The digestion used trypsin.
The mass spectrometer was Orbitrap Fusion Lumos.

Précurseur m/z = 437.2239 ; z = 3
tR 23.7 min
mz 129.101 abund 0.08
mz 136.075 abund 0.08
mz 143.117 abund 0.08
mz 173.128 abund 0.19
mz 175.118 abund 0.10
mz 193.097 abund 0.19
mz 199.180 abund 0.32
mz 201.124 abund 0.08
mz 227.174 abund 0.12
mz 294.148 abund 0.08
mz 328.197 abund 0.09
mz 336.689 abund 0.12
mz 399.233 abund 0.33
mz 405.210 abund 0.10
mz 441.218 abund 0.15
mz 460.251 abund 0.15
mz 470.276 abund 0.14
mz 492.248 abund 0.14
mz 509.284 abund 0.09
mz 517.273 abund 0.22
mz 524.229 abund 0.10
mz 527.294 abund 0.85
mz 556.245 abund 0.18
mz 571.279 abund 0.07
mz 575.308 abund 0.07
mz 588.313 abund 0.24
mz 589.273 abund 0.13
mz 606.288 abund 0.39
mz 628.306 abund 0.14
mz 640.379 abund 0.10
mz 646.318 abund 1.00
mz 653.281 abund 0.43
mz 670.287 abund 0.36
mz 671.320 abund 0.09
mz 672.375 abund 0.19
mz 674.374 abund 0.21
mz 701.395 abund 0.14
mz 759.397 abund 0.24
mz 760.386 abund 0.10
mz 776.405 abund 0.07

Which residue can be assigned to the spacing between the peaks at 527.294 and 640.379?
Observed difference: 113.085. Matching residue: leucine or isoleucine (L/I). Residue mass: 113.084.

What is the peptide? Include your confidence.
KGAAAAGLNDFM(ox)K
Chance of being right: 99%
Not ruled out: none

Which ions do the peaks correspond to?
b7+ = 527.294, y5-CH4SO+ = 606.288, y5+ = 670.287, b5+ = 399.233, y4+ = 556.245, y3+ = 441.218, b6+ = 470.276, y4-CH4SO+ = 492.248, b8+ = 640.379, b7-H2O+ = 509.284, b4+ = 328.197, y2+ = 294.148, y1-H2O+ = 129.101